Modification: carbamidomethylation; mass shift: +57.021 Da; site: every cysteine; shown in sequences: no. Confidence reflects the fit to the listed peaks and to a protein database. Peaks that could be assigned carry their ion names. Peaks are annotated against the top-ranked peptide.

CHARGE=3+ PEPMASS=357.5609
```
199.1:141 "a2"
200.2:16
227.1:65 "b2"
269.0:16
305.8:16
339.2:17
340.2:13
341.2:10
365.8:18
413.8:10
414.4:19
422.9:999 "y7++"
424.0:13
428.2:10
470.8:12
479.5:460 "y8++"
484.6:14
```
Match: LLNLRQVSK 99%
Elemental formula: C47H87N15O13 | Precursor error: +0.1 ppm | Matched intensity: 90% | Cleavages seen: 2 of 8 | From protein: PDZ domain-containing protein 8 (Pdzd8, B9EJ80) | Protein's organism: Mus musculus | Measured neutral mass: 1069.661 Da | Order taken from the database: N3-K9

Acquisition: The sample under study is from Mus musculus. Sample details: strain: Neuro2A; material: cells; extract: FLAG immunoprecipitate. Proteins were proteolysed with trypsin. Note that the instrument was LTQ Orbitrap. Fragment m/z values are accurate only to about 0.5.